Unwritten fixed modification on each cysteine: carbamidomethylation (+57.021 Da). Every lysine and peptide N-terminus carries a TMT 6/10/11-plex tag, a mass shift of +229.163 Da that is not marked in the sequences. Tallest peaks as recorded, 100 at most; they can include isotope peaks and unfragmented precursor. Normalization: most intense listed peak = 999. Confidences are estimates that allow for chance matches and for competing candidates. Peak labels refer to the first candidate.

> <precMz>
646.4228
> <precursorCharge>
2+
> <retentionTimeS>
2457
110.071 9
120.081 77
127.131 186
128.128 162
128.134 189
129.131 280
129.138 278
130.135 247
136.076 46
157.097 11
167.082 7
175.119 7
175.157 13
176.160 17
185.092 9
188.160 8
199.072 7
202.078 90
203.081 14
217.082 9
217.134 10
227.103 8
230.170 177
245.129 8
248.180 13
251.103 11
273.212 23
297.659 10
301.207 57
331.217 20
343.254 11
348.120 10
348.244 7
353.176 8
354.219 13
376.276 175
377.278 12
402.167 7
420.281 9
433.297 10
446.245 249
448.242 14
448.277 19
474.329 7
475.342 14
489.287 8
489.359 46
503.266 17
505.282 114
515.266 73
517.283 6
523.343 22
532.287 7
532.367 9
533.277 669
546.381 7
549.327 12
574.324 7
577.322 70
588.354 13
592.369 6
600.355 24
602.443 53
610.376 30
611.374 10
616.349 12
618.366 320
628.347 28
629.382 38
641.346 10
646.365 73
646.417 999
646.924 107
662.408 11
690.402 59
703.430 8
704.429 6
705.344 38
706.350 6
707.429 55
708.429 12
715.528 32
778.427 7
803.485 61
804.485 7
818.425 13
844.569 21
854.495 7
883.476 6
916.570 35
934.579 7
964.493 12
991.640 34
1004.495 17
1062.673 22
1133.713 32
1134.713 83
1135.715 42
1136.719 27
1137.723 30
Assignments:
376.276	y_1
489.359	y_2
602.443	y_3
715.528	y_4
844.569	y_5
991.640	y_6
301.207	b_1
448.277	b_2
577.322	b_3
690.402	b_4
803.485	b_5
916.570	b_6
273.212	a_1
420.281	a_2
549.327	a_3
662.408	a_4
120.081	immonium F
230.170	cleaved tag
127.131	reporter ion
128.128	reporter ion
128.134	reporter ion
129.131	reporter ion
129.138	reporter ion
130.135	reporter ion
377.278	y_1 isotope
804.485	b_5 isotope
Peptide candidates:
* AFEILIK, 99%
Formula: C57[13C]8H108N10[15N]2O14
Monoisotopic mass: 1290.8317 Da
Error: -0.5 ppm
Cleavages seen: 6 of 6
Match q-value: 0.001
Order not fixed by the main ion series: none

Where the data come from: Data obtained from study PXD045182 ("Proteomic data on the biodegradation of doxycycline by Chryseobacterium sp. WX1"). Taxon: Chryseobacterium sp. P567. Conditions of this sample: strain: WX1; material: cells; time: 24 h; medium: doxycycline degradation medium. enzyme=trypsin. The fragmentation method was HCD, and the measurements were made on Orbitrap Exploris 480.